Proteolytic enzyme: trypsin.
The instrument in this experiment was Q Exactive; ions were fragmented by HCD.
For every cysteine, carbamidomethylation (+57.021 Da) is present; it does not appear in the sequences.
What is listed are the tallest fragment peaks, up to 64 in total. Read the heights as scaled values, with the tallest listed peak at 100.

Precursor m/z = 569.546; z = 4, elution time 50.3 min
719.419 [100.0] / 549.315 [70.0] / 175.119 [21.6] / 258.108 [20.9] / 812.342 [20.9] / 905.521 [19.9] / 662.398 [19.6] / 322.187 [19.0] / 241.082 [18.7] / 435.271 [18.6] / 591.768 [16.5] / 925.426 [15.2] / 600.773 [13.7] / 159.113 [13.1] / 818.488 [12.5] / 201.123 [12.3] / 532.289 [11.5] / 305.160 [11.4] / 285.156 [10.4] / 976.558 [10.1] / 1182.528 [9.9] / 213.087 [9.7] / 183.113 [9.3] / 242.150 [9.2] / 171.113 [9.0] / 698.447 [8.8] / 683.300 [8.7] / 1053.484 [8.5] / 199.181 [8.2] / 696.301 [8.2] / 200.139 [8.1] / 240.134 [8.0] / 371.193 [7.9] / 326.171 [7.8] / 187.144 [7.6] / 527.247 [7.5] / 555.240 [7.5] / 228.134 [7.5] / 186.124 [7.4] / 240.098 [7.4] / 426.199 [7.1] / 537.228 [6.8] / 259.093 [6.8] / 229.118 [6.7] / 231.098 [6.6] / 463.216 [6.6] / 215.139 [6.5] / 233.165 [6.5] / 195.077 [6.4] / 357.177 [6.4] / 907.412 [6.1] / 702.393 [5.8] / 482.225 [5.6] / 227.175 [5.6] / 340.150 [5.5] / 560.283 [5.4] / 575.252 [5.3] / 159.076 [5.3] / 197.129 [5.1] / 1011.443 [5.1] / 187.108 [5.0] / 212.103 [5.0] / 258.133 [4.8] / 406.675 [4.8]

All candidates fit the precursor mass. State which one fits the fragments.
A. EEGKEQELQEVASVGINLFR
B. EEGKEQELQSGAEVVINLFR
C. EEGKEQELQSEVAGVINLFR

Selected: A, EEGKEQELQEVASVGINLFR.

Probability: 0.99
Annotated peaks:
175.119,y_1
322.187,y_2
435.271,y_3
549.315,y_4
662.398,y_5
719.419,y_6
818.488,y_7
905.521,y_8
976.558,y_9
259.093,b_2
600.773,b_10(2+)
305.160,y_2-NH3
532.289,y_4-NH3
702.393,y_6-NH3
241.082,b_2-H2O
426.199,b_4-H2O
555.240,b_5-H2O
683.300,b_6-H2O
812.342,b_7-H2O
406.675,b_7-H2O(2+)
925.426,b_8-H2O
463.216,b_8-H2O(2+)
1053.484,b_9-H2O
527.247,b_9-H2O(2+)
1182.528,b_10-H2O
591.768,b_10-H2O(2+)
231.098,a_2
159.076,int(AS)
159.113,int(SV-CO)
171.113,int(VA)
186.124,int(GK)
187.108,int(SV)
200.139,int(IN-CO)
201.123,int(EV-CO)
228.134,int(IN)
229.118,int(EV)
240.098,int(EQ-H2O)
242.150,int(LQ)
258.108,int(EQ)
285.156,int(GIN)
357.177,int(QEV)
371.193,int(QEL)